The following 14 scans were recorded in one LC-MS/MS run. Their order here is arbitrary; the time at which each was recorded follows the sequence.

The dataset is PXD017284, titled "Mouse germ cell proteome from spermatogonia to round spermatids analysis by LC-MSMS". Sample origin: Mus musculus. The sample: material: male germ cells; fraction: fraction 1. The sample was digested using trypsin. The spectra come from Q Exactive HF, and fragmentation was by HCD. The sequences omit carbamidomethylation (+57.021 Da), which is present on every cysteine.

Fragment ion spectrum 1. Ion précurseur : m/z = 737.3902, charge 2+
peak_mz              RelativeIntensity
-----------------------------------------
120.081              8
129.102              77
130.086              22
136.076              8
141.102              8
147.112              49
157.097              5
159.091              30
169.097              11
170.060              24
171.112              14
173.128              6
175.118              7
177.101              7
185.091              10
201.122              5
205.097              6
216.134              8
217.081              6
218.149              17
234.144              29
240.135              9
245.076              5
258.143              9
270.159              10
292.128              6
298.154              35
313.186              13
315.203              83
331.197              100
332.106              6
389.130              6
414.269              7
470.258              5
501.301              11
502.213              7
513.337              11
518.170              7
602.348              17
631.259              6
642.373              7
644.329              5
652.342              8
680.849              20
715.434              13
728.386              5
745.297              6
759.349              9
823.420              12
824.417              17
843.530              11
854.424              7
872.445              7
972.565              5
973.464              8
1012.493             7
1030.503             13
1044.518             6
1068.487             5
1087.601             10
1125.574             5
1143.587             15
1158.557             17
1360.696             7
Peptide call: IGSEDEKLTGLPSK
P(correct): 0.99
Peak annotations: y(1) at 147.112; y(2) at 234.144; y(3) at 331.197; y(5) at 501.301; y(6) at 602.348; y(7) at 715.434; y(8) at 843.530; y(9) at 972.565; y(10) at 1087.601; y(12)(2+) at 652.342; y(13) at 1360.696; y(13)(2+) at 680.849; b(2) at 171.112; b(3) at 258.143; b(5) at 502.213; b(6) at 631.259; b(7) at 759.349; b(10) at 1030.503; b(11) at 1143.587; y(1)-18 at 129.102; y(1)-17 at 130.086; y(2)-18 at 216.134; y(3)-18 at 313.186; b(3)-18 at 240.135; b(8)-18 at 854.424; b(10)-18 at 1012.493; b(11)-18 at 1125.574; p-18(2+) at 728.386; PS-28 internal at 157.097; PS internal at 185.091; SE internal at 217.081; ED internal at 245.076; SED internal at 332.106; GSED internal at 389.130
RT (min): 35.2

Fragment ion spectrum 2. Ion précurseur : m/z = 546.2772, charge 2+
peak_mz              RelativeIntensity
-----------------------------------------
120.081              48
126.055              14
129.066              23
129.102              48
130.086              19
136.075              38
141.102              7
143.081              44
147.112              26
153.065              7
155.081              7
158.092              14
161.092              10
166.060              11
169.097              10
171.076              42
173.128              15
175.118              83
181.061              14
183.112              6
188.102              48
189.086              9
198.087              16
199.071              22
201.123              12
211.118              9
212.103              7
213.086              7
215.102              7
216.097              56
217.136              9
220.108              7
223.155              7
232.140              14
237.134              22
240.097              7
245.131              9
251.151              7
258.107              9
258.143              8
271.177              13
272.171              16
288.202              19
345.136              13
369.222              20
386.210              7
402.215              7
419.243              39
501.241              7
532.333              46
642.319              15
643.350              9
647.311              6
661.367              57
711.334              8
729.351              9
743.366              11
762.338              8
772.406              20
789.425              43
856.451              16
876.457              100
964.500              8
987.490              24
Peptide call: NTSQEIMLR
P(correct): 0.99
Peak annotations: y(1) at 175.118; y(2) at 288.202; y(3) at 419.243; y(5) at 661.367; y(6) at 789.425; y(7) at 876.457; b(2) at 216.097; y(1)-17 at 158.092; y(2)-17 at 271.177; y(3)-17 at 402.215; y(6)-17 at 772.406; y(6)-18(2+) at 386.210; b(2)-18 at 198.087; b(2)-17 at 199.071; a(2) at 188.102; TS-28 internal at 161.092; TS-18 internal at 171.076; TS internal at 189.086; IM-28 internal at 217.136; QE-18 internal at 240.097; IM internal at 245.131; QE internal at 258.107
Probable co-eluting peptide: ARPTTDSFDDYPPR (3+), giving y(2) at 272.171; y(3) at 369.222; b(6) at 642.319; y(5) at 647.311; b(7) at 729.351; y(6) at 762.338
RT (min): 33.4

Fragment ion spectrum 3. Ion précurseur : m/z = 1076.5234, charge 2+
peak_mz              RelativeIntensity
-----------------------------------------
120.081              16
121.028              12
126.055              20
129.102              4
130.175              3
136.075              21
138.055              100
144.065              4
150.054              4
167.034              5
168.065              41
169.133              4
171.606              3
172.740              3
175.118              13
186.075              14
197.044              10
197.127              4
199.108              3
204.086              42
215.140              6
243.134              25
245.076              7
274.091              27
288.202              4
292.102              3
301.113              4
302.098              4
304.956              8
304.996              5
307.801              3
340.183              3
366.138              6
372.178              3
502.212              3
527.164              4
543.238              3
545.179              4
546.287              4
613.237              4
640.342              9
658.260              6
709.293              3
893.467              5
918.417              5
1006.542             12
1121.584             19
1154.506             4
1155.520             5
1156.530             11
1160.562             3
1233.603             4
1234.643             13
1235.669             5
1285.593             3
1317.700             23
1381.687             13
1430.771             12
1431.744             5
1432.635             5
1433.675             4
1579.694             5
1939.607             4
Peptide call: GAGDEDLIM(+15.99)LDIYAIEELR
P(correct): 0.99
Peak annotations: y(1) at 175.118; y(2) at 288.202; y(4) at 546.287; y(7) at 893.467; y(8) at 1006.542; y(9) at 1121.584; y(10) at 1234.643; y(11) at 1381.687; b(4) at 301.113; b(6) at 545.179; b(7) at 658.260; y(11)-64 at 1317.700; y(12)-64 at 1430.771; b(6)-18 at 527.164; Y immonium at 136.075
RT (min): 86.2

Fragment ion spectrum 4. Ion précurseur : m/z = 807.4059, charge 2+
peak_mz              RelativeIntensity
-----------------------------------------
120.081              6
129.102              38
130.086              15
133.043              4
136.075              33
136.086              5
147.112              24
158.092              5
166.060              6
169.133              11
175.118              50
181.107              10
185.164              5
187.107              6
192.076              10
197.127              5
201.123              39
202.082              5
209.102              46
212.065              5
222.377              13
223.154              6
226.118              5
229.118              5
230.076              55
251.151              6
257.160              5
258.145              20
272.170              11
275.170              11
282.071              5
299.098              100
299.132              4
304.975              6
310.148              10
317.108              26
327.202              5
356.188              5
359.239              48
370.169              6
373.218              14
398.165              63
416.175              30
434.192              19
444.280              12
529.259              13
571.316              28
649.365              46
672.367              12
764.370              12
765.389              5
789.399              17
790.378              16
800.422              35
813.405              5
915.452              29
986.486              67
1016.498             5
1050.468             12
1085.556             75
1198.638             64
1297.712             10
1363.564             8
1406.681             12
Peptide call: NDSVIVADQTPTPTR
P(correct): 0.99
Peak annotations: y(1) at 175.118; y(3) at 373.218; y(5) at 571.316; y(6) at 672.367; y(7) at 800.422; y(8) at 915.452; y(9) at 986.486; y(10) at 1085.556; y(11) at 1198.638; y(12) at 1297.712; b(2) at 230.076; b(3) at 317.108; b(4) at 416.175; b(5) at 529.259; y(1)-17 at 158.092; y(3)-17 at 356.188; b(2)-18 at 212.065; b(3)-18 at 299.098; b(4)-18 at 398.165; a(2) at 202.082; SV internal at 187.107
RT (min): 35.5

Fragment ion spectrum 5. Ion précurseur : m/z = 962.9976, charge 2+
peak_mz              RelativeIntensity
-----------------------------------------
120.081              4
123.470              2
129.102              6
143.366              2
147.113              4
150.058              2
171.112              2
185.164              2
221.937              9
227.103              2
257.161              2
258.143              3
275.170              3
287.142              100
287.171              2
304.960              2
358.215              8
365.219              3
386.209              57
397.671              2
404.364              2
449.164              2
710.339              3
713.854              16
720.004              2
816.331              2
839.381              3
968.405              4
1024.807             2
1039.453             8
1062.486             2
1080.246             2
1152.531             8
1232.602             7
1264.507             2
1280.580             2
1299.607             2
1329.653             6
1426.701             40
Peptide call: (+42.01)-MLVIPPGLSEEEEALQK
P(correct): 0.99
Peak annotations: y(1) at 147.113; y(2) at 275.170; y(9) at 1062.486; y(11) at 1232.602; y(12) at 1329.653; y(13) at 1426.701; y(13)(2+) at 713.854; b(2) at 287.142; b(3) at 386.209; y(1)-18 at 129.102; y(2)-18 at 257.161; y(2)-17 at 258.143; a(3) at 358.215; GL internal at 171.112; IPPG internal at 365.219
RT (min): 84.9

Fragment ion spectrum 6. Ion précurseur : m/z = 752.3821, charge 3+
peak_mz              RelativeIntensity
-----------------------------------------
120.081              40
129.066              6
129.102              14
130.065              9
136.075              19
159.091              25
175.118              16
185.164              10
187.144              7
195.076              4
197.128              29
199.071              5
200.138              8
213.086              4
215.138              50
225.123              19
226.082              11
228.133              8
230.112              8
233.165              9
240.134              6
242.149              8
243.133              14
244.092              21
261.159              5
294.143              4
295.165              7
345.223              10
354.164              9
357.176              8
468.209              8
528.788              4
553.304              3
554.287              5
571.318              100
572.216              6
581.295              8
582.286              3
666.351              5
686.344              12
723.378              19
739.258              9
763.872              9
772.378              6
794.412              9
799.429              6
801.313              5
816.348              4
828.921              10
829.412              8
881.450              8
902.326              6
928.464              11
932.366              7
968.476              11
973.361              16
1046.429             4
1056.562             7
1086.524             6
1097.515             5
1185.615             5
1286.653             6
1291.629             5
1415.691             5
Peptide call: ELENIIQETEKELDPEGLR
P(correct): 0.99
Peak annotations: y(1) at 175.118; y(3) at 345.223; y(5) at 571.318; y(6) at 686.344; y(7) at 799.429; y(8) at 928.464; y(9) at 1056.562; y(9)(2+) at 528.788; y(10) at 1185.615; y(11) at 1286.653; y(12) at 1415.691; y(13)(2+) at 772.378; y(14)(2+) at 828.921; b(2) at 243.133; y(5)-18 at 553.304; y(5)-17 at 554.287; y(13)-17(2+) at 763.872; b(2)-18 at 225.123; b(3)-18 at 354.164; b(4)-18 at 468.209; b(5)-18 at 581.295; a(2) at 215.138; NI-28 internal at 200.138; DP internal at 213.086; EN-18 internal at 226.082; NI internal at 228.133; IQ internal at 242.149; EN internal at 244.092; LEN internal at 357.176
RT (min): 82.0

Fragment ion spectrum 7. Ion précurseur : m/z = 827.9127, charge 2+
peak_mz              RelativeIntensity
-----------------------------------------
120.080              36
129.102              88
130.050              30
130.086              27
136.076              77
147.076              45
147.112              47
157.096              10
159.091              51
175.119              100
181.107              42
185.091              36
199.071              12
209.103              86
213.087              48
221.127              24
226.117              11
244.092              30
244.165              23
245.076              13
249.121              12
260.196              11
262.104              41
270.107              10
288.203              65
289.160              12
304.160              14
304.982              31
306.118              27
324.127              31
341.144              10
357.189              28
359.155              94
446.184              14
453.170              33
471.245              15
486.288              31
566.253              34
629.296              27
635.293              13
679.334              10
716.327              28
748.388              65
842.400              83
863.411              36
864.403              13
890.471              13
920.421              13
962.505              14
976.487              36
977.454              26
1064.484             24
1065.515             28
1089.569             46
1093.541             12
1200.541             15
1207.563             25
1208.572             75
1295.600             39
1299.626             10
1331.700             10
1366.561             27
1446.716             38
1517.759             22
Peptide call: HADEILLDLGHHER
P(correct): 0.99
Peak annotations: y(1) at 175.119; y(2) at 304.160; y(5) at 635.293; y(6) at 748.388; y(7) at 863.411; y(8) at 976.487; y(9) at 1089.569; y(11) at 1331.700; y(12) at 1446.716; y(13) at 1517.759; b(2) at 209.103; b(3) at 324.127; b(4) at 453.170; b(5) at 566.253; b(6) at 679.334; b(3)-18 at 306.118; a(2) at 181.107; DEIL internal at 471.245
RT (min): 42.9

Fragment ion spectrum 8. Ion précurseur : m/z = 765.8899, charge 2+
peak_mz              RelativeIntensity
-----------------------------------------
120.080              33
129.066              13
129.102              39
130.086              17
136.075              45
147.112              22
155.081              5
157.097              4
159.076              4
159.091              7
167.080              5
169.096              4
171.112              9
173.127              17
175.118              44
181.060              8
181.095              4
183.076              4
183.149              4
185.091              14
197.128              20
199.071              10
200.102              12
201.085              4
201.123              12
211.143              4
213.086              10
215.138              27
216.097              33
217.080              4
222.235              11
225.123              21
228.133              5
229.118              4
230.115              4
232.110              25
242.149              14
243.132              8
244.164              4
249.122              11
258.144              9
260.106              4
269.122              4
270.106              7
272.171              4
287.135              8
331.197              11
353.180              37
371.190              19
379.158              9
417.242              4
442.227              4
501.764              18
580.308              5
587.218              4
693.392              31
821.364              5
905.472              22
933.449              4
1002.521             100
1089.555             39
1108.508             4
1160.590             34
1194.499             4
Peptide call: ELQASPPDLYIER
P(correct): 0.99
Peak annotations: y(1) at 175.118; y(3) at 417.242; y(4) at 580.308; y(5) at 693.392; y(7) at 905.472; y(8) at 1002.521; y(8)(2+) at 501.764; y(9) at 1089.555; y(10) at 1160.590; b(2) at 243.132; b(3) at 371.190; b(4) at 442.227; y(2)-17 at 287.135; b(2)-18 at 225.123; b(3)-18 at 353.180; b(8)-17 at 821.364; a(2) at 215.138; SP-28 internal at 157.097; AS internal at 159.076; SP-18 internal at 167.080; SP internal at 185.091; QA internal at 200.102; DL-28 internal at 201.123; PD internal at 213.086; DL internal at 229.118; LQ internal at 242.149; Y immonium at 136.075
RT (min): 57.6

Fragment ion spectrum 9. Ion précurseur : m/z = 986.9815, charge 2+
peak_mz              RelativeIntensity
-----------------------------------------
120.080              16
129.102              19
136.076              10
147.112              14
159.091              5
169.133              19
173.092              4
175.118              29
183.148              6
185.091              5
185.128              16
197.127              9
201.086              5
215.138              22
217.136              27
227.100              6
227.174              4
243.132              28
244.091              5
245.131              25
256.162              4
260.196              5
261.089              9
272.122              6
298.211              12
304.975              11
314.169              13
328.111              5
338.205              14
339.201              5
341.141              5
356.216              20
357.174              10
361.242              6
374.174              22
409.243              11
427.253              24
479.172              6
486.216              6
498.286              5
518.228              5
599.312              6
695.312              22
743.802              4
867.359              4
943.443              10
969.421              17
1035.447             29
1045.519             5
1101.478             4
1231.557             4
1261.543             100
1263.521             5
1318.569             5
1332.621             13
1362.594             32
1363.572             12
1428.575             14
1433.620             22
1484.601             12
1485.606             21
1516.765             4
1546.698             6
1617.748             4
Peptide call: ELLALATPEPAGDCSSVSR
P(correct): 0.99
Peak annotations: y(1) at 175.118; y(6) at 695.312; y(8) at 867.359; y(10) at 1035.447; y(10)(2+) at 518.228; y(12) at 1261.543; y(13) at 1362.594; y(14) at 1433.620; y(15) at 1546.698; y(16) at 1617.748; b(2) at 243.132; b(3) at 356.216; b(4) at 427.253; b(3)-18 at 338.205; b(4)-18 at 409.243; a(2) at 215.138; AT internal at 173.092; LA internal at 185.128; PE internal at 227.100; LL internal at 227.174; AGD internal at 244.091; LLA internal at 298.211
RT (min): 60.0

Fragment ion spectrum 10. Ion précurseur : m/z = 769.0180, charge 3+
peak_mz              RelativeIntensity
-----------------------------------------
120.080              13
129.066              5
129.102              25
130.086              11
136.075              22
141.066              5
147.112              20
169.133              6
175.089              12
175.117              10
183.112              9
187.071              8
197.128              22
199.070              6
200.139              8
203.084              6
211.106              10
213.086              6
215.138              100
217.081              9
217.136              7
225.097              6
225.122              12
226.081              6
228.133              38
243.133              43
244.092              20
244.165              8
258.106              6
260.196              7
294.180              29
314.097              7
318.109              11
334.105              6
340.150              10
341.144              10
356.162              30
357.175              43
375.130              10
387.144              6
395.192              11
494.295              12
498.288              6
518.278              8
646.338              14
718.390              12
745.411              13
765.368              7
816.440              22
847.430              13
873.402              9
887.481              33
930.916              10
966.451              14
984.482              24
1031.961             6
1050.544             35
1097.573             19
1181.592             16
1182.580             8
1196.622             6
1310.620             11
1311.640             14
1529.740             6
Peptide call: ELMADSESMDVLHESHSIFK
P(correct): 0.99
Peak annotations: y(1) at 147.112; y(2) at 294.180; y(4) at 494.295; y(6) at 718.390; y(7) at 847.430; y(8) at 984.482; y(9) at 1097.573; y(10) at 1196.622; y(13) at 1529.740; y(13)(2+) at 765.368; y(15)(2+) at 873.402; y(16)(2+) at 930.916; y(17)(2+) at 966.451; y(18)(2+) at 1031.961; b(2) at 243.133; y(1)-18 at 129.102; y(1)-17 at 130.086; b(2)-18 at 225.122; b(3)-18 at 356.162; a(2) at 215.138; MA-28 internal at 175.089; AD internal at 187.071; SE-18 internal at 199.070; MA internal at 203.084; SE internal at 217.081; SH internal at 225.097; MAD internal at 318.109; SMD internal at 334.105; F immonium at 120.080
RT (min): 68.3

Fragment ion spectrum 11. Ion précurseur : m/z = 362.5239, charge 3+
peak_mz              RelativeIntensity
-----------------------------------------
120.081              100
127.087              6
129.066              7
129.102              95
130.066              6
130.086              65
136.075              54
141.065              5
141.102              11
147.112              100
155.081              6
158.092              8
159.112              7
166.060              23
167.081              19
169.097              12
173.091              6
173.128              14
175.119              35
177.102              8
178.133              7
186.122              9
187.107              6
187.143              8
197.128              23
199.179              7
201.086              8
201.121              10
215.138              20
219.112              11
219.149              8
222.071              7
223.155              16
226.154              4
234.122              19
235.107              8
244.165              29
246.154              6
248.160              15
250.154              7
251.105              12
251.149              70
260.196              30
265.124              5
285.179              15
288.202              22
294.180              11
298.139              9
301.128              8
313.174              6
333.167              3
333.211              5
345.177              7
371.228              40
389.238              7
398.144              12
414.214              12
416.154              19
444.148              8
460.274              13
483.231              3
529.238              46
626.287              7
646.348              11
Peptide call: LHYDPAELK
P(correct): 0.99
Peak annotations: y(1) at 147.112; y(2) at 260.196; y(3) at 389.238; y(4) at 460.274; b(2) at 251.149; b(3) at 414.214; b(4) at 529.238; b(4)(2+) at 265.124; b(5) at 626.287; y(1)-18 at 129.102; y(1)-17 at 130.086; y(3)-18 at 371.228; a(2) at 223.155; PAE internal at 298.139; HYD internal at 416.154; Y immonium at 136.075
RT (min): 32.8

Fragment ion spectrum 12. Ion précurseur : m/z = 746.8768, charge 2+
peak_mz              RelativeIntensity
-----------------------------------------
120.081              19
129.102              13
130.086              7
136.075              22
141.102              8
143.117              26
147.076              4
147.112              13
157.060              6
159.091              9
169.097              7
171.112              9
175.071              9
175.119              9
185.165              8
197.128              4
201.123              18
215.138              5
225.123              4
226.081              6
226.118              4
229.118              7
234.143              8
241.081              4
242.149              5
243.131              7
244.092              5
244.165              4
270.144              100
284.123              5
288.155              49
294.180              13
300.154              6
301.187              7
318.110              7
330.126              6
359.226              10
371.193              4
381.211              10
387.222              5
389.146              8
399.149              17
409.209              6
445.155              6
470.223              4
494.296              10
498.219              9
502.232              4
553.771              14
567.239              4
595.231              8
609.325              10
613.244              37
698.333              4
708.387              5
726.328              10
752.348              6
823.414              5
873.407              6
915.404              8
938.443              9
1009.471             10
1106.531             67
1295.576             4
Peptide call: SSLVPADDVDIFSK
P(correct): 0.99
Peak annotations: y(1) at 147.112; y(2) at 234.143; y(3) at 381.211; y(4) at 494.296; y(5) at 609.325; y(6) at 708.387; y(7) at 823.414; y(8) at 938.443; y(9) at 1009.471; y(10) at 1106.531; y(10)(2+) at 553.771; b(2) at 175.071; b(3) at 288.155; b(4) at 387.222; y(1)-18 at 129.102; y(1)-17 at 130.086; b(2)-18 at 157.060; b(3)-18 at 270.144; a(2) at 147.076; a(4) at 359.226; PA-28 internal at 141.102; PA internal at 169.097; VP internal at 197.128; SL internal at 201.123; DI internal at 229.118; PAD internal at 284.123; DDV internal at 330.126; PADD internal at 399.149; DDVD internal at 445.155; PADDV internal at 498.219; PADDVD internal at 613.244; F immonium at 120.081
RT (min): 70.9

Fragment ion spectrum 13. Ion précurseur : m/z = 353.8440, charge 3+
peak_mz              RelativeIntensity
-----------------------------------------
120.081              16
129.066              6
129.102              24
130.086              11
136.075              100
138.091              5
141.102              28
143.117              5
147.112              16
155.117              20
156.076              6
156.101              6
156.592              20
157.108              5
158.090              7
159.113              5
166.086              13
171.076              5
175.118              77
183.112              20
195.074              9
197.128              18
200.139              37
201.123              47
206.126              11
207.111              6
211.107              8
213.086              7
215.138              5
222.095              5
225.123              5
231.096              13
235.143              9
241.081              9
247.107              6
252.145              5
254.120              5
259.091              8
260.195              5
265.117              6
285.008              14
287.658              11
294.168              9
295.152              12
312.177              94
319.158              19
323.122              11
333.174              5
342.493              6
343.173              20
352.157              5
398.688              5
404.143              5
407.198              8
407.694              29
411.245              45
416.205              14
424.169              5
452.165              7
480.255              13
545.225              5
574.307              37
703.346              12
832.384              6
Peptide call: NIEEYVHR
P(correct): 0.99
Peak annotations: y(1) at 175.118; y(2) at 312.177; y(2)(2+) at 156.592; y(3) at 411.245; y(3)(2+) at 206.126; y(4) at 574.307; y(4)(2+) at 287.658; y(5) at 703.346; y(6) at 832.384; y(1)-18 at 157.108; y(1)-17 at 158.090; y(2)-18 at 294.168; y(2)-17 at 295.152; y(5)-18(2+) at 343.173; y(6)-18(2+) at 407.694; b(2)-17 at 211.107; a(2) at 200.139; EE-28 internal at 231.096; EE-18 internal at 241.081; EE internal at 259.091; Y immonium at 136.075
RT (min): 30.4

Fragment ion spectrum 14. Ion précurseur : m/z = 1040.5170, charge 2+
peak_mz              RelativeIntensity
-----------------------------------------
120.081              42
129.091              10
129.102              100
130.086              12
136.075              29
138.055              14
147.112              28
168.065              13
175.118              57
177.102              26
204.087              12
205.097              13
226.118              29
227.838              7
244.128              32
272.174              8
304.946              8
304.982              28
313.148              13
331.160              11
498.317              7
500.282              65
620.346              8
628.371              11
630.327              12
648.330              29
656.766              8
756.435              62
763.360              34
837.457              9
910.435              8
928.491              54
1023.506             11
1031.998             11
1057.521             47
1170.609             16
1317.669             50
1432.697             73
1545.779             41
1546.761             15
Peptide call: GFSDKLDFLEGDQKPVER
P(correct): 0.99
Peak annotations: y(1) at 175.118; y(4) at 500.282; y(5) at 628.371; y(6) at 756.435; y(8) at 928.491; y(9) at 1057.521; y(10) at 1170.609; y(11) at 1317.669; y(12) at 1432.697; y(13) at 1545.779; y(14)(2+) at 837.457; b(2) at 205.097; b(6) at 648.330; b(7) at 763.360; b(8) at 910.435; b(9) at 1023.506; b(6)-18 at 630.327; a(2) at 177.102; p-17(2+) at 1031.998; DK internal at 244.128; SDK-18 internal at 313.148; SDK internal at 331.160; F immonium at 120.081
RT (min): 60.1